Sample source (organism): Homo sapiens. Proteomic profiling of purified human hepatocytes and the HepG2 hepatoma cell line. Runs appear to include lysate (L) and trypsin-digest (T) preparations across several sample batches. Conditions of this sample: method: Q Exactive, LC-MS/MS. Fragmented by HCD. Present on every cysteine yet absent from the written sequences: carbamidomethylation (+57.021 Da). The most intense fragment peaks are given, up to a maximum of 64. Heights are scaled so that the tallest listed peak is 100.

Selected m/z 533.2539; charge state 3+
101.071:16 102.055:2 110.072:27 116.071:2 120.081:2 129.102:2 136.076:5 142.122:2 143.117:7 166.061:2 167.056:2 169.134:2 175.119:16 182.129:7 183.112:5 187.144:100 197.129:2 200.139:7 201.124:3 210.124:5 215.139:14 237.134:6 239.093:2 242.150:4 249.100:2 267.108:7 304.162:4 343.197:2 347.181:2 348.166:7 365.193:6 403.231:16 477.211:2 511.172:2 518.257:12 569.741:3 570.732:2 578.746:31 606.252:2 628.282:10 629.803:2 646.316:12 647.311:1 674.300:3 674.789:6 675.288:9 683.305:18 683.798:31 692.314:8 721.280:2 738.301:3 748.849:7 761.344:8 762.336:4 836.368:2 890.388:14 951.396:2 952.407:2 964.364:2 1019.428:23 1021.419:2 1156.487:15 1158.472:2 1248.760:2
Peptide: TLQVHEEDQDVER
Reliability: very strong
Alternatives: n/a
Modified residues: none
Elemental formula: C65H104N20O27
Theoretical neutral mass: 1596.7380 Da
Explained intensity: 79%
From protein: ATP-binding cassette sub-family B member 6 (ABCB6, Q9NP58)
Residues: 215-227
Organism: Homo sapiens
Residues whose order the peaks leave open: none
Marked peaks: 101.071 imm Q, 102.055 imm E, 110.072 imm H, 175.119 y1+, 187.144 a2+, 197.129 b2-H2O+, 215.139 b2+, 237.134 int. VH, 242.150 int. LQ, 249.100 int. HE-H2O, 267.108 int. HE, 304.162 y2+, 343.197 b3+, 365.193 int. QVH, 403.231 y3+, 518.257 y4+, 569.741 y9-H2O++, 578.746 y9++, 628.282 y10++, 646.316 y5+, 683.305 y11-H2O++, 683.798 y11-NH3++, 692.314 y11++, 748.849 y12++, 761.344 y6+, 890.388 y7+, 1019.428 y8+, 1156.487 y9+